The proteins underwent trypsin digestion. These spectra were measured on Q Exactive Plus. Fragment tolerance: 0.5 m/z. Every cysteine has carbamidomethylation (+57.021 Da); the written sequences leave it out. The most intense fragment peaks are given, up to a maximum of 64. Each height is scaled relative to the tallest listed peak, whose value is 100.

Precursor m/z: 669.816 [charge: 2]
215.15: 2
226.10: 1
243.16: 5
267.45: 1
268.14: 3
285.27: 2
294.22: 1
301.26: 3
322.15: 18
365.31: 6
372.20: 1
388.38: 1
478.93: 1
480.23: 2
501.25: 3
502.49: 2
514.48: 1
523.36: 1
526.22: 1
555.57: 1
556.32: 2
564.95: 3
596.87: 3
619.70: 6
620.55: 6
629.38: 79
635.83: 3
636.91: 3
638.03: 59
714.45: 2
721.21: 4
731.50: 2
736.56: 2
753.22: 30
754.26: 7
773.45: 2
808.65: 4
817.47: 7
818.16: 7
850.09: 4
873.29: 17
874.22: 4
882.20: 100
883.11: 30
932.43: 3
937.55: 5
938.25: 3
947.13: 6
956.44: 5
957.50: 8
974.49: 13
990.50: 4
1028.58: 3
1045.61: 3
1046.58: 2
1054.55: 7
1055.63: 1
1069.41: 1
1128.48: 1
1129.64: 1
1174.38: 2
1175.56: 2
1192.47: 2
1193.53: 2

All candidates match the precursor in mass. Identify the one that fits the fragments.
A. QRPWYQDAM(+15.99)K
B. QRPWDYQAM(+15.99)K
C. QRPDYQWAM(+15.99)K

QRPWYQDAM(+15.99)K, choice A.

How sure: 99%
Labelled peaks: 480.23 [y4], 957.50 [y7], 1054.55 [y8], 974.49 [b7], 1045.61 [b8], 268.14 [b2-NH3], 956.44 [b7-H2O], 1028.58 [b8-NH3], 1046.58 [b8 13C], 1055.63 [y8 13C]